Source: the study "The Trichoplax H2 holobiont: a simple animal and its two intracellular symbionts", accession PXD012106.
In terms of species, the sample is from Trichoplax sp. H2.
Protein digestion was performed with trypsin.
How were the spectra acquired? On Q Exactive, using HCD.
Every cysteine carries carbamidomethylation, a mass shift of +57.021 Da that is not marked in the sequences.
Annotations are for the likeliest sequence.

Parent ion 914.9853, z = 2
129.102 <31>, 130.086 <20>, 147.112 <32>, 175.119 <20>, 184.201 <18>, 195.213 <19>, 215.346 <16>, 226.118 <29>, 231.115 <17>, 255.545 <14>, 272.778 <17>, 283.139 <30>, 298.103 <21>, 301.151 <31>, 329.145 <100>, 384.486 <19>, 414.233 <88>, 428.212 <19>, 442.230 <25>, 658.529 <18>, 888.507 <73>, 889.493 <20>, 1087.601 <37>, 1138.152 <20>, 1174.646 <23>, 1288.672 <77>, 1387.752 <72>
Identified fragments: 329.145 internal-GDGV, 414.233 a5, 1288.672 y12, 888.507 y8, 1387.752 y13, 1087.601 y10, 147.112 y1, 129.102 y1-H2O, 301.151 internal-VNS, 283.139 internal-VNS-H2O, 442.230 b5, 1174.646 y11, 130.086 y1-NH3
Likeliest peptide: IGDGVVNSAQGTLDLLEK (confidence 90%)
Calculated monoisotopic mass: 1827.9578 Da | Intensity explained: 70% | Cleavages seen: 6 of 17 | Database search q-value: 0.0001 | Measured neutral mass: 1827.956 Da | Residues the ladder does not order: I1-V5, A9-Q10, G11-E17